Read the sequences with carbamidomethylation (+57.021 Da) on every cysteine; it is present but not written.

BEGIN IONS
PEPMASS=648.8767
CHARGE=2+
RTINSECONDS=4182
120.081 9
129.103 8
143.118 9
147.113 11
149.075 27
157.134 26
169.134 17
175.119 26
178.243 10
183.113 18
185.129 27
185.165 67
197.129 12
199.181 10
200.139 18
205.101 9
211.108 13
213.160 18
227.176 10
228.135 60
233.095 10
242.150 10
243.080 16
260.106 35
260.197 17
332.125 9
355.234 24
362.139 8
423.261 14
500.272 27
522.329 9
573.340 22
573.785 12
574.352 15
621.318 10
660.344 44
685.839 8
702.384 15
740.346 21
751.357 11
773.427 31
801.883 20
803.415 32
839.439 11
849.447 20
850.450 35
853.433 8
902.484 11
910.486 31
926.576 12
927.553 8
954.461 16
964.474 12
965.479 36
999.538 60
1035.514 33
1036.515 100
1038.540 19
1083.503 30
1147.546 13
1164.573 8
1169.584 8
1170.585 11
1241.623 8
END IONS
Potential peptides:
- AIIPVAEEVDIK (0.99)
Formula: C59H101N13O19 | Error: +4.0 ppm | From protein: Mannonate dehydratase (uxuA, Q2RLC8) | Taxon: Moorella thermoacetica
Assigned peaks:
m/z 999.538: y9
m/z 803.415: y7
m/z 500.272: y9(2+)
m/z 185.129: b2
m/z 157.134: a2
m/z 260.197: y2
m/z 147.113: y1
m/z 902.484: y8
m/z 129.103: y1-18
Another precursor seems to contribute: MQADFEGVLER [z=2] - y1 175.119, b2 260.106, y5 573.340, y6 702.384, y7 849.447, y8 964.474, y9 1035.514

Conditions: Biological source: Moorella thermoacetica ATCC 39073. The sample: strain: ATCC 39073. The protein sample was treated with trypsin for digestion. Fragmentation: HCD; instrument: Orbitrap Fusion Lumos.